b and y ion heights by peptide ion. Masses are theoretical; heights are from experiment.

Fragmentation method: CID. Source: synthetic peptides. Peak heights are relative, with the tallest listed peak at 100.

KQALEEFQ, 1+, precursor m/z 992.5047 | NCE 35
294.1448	2	y2
328.1979	1	b3
423.1874	2	y3
441.2820	6	b4
552.2300	5	y4
570.3246	15	b5
665.3141	4	y5
699.3672	32	b6
736.3512	7	y6
846.4356	100	b7
864.4098	14	y7

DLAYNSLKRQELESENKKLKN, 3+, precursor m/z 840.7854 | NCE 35
261.1557	4	y2
300.1554	10	b3
374.2398	6	y3
437.2613	1	y7^2
453.2400	1	b8^2
463.2187	5	b4
480.7773	7	y8^2
502.3347	9	y4
531.2905	3	b9^2
545.2986	3	y9^2
577.2617	2	b5
595.3198	7	b10^2
601.8406	4	y10^2
630.4297	5	y5
659.8411	11	b11^2
664.2937	5	b6
666.3619	4	y11^2
744.4727	16	y6
777.3777	7	b7
780.9045	25	b13^2
808.4418	37	y13^2
824.4205	10	b14^2
872.4892	12	y14^2
873.5153	7	y7
888.9418	11	b15^2
905.4727	3	b8
929.0312	8	y15^2
945.9633	17	b16^2
960.5472	25	y8
972.5472	25	y16^2
1010.0107	55	b17^2
1029.5687	36	y17^2
1061.5739	5	b9
1074.0582	94	b18^2
1089.5898	15	y9
1111.1003	33	y18^2
1130.6002	100	b19^2
1146.6189	21	y19^2
1189.6324	3	b10
1194.6477	8	b20^2
1202.6740	9	y10
1318.6750	7	b11
1331.7166	2	y11
1431.7590	3	b12
1459.7751	1	y12
1560.8016	5	b13
1647.8336	1	b14
1776.8762	2	b15
1890.9192	1	b16

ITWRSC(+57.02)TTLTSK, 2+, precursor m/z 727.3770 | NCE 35
215.1390	3	b2
234.1448	21	y2
335.1925	45	y3
402.6947	1	b6^2
448.2766	15	y4
449.2209	8	y8^2
453.2185	2	b7^2
503.7424	4	b8^2
527.2715	7	y9^2
549.3243	15	y5
557.3195	19	b4
560.2844	4	b9^2
610.8082	10	b10^2
620.3112	18	y10^2
644.3515	8	b5
650.3719	11	y6
654.3243	10	b11^2
670.8350	29	y11^2
804.3821	13	b6
810.4026	9	y7
897.4346	28	y8
905.4298	21	b7
1006.4775	56	b8
1053.5358	4	y9
1119.5615	100	b9
1220.6093	79	b10
1239.6150	6	y10
1307.6412	43	b11
1340.6627	1	y11

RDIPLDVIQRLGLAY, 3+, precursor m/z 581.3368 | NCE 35
182.0812	11	y1
253.1183	15	y2
272.1353	1	b2
298.1818	1	b5^2
355.6952	2	b6^2
366.2024	7	y3
385.2194	1	b3
405.2294	16	b7^2
410.7374	4	y7^2
423.2238	10	y4
461.7715	23	b8^2
467.2794	5	y8^2
482.2722	1	b4
516.8137	2	y9^2
525.8007	5	b9^2
536.3079	11	y5
595.3562	1	b5
603.8513	23	b10^2
660.3933	31	b11^2
679.3956	1	y12^2
688.9041	31	b12^2
692.4090	11	y6
710.3832	7	b6
735.9376	1	y13^2
745.4461	75	b13^2
780.9647	100	b14^2
809.4516	16	b7
820.4676	19	y7
922.5356	2	b8
933.5516	4	y8
1032.6200	1	y9
1050.5942	1	b9
1147.6470	1	y10
1489.8849	1	b13

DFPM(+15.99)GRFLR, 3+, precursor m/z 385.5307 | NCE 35
144.6051	1	y2^2
175.1190	20	y1
218.1394	2	y3^2
263.1026	100	b2
288.2030	3	y2
296.1899	1	y4^2
324.7007	16	y5^2
360.1554	2	b3
434.1945	1	b7^2
435.2714	4	y3
507.1908	2	b4
520.2789	2	y8^2
564.2123	1	b5
591.3726	1	y4
648.3940	1	y5
720.3134	1	b6
795.4294	1	y6
867.3818	1	b7

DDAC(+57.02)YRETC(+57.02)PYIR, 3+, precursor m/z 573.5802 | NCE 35
175.1190	7	y1
226.1368	4	y3^2
231.0612	11	b2
274.6632	8	y4^2
288.2030	4	y2
302.0983	8	b3
354.6785	5	y5^2
391.1503	6	b6^2
405.2024	4	y6^2
451.2664	7	y3
455.6716	5	b7^2
462.1289	14	b4
506.1955	17	b8^2
548.3191	100	y4
586.2108	33	b9^2
625.1923	8	b5
629.3058	58	y9^2
634.7372	7	b10^2
708.3497	18	y5
709.3212	66	y10^2
716.2688	5	b11^2
744.8398	89	y11^2
772.8109	10	b12^2
781.2933	6	b6
802.3532	3	y12^2
809.3975	4	y6
910.3359	3	b7
938.4400	2	y7
1011.3836	3	b8
1171.4143	3	b9
1431.5304	1	b11

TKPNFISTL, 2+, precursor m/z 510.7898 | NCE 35
221.1264	1	b4^2
230.1499	38	b2
233.1496	10	y2
320.1816	14	y3
327.2027	1	b3
351.2027	7	b6^2
433.2657	6	y4
441.2456	2	b4
445.2425	9	b8^2
460.2660	1	y8^2
580.3341	3	y5
588.3140	11	b5
694.3770	1	y6
701.3981	44	b6
788.4301	17	b7
791.4298	100	y7
889.4778	18	b8
919.5247	1	y8